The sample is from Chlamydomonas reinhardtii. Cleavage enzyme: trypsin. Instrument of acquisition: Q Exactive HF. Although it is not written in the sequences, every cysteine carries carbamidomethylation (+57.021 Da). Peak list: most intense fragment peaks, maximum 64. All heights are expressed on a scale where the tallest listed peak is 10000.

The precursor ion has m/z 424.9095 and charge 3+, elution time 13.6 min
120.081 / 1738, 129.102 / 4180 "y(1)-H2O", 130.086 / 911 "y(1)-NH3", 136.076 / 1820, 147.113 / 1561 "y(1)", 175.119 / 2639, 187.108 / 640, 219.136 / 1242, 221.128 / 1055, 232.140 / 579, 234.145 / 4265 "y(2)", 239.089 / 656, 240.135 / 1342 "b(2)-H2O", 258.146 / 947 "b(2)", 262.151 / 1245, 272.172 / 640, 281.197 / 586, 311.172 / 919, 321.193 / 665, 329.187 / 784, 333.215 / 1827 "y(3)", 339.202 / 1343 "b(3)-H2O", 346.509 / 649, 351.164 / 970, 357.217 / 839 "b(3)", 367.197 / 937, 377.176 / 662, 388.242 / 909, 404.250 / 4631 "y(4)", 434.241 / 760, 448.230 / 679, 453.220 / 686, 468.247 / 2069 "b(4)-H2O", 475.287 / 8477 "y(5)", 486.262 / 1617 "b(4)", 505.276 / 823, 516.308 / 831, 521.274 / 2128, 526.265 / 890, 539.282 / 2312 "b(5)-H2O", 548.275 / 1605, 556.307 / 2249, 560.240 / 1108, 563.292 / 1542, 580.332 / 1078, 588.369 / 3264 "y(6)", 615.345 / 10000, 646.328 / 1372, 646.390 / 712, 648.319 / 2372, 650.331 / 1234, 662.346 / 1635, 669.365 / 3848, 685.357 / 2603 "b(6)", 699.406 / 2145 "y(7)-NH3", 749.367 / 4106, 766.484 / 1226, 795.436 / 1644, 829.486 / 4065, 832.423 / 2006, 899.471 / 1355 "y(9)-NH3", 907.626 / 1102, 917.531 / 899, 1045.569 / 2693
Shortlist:
- EKVEAQLAAVSK 0.99
PTMs: none
Molecular formula: C55H97N15O19
Precursor mass error: -1.4 ppm
Matched intensity: 39%
Source protein: Uncharacterized protein (CHLRE_06g278255v5, A0A2K3DPC8)
Protein positions: 528-539
Organism: Chlamydomonas reinhardtii
Precursor neutral mass: 1271.707 Da